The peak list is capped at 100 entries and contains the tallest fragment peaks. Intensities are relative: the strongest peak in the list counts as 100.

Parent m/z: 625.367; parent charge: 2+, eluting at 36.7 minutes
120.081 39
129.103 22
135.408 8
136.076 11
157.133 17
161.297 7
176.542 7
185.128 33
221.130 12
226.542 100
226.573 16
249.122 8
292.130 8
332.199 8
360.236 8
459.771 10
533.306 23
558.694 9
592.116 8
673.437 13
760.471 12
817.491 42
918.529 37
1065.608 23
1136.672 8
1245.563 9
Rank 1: IAFTGSTLVGRK [very high, 99%]
Elemental formula: C56H96N16O16 | Matched intensity: 62% | Bond coverage: 6 of 11 | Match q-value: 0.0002 | Neutral mass: 1248.719 Da | Order not shown by the fragments: I1-A2, T7-V9, G10-K12
Assigned peaks:
y3 +GRK: 360.24
y6 +TLV: 673.44
y7 +S: 760.47
y8 +G: 817.49
y9 +T: 918.53
y9^2: 459.77
y10 +F: 1065.61
y10^2: 533.31
b2 +IA: 185.13
b3 +F: 332.20
y1-18: 129.10
a2: 157.13
FT-28 internal: 221.13
FT internal: 249.12
imm(F): 120.08

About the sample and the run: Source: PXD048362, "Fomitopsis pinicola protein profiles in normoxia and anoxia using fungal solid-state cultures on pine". Origin (species): Fomitopsis pinicola. Cleaved with trypsin. Spectrometer: Orbitrap Exploris 480.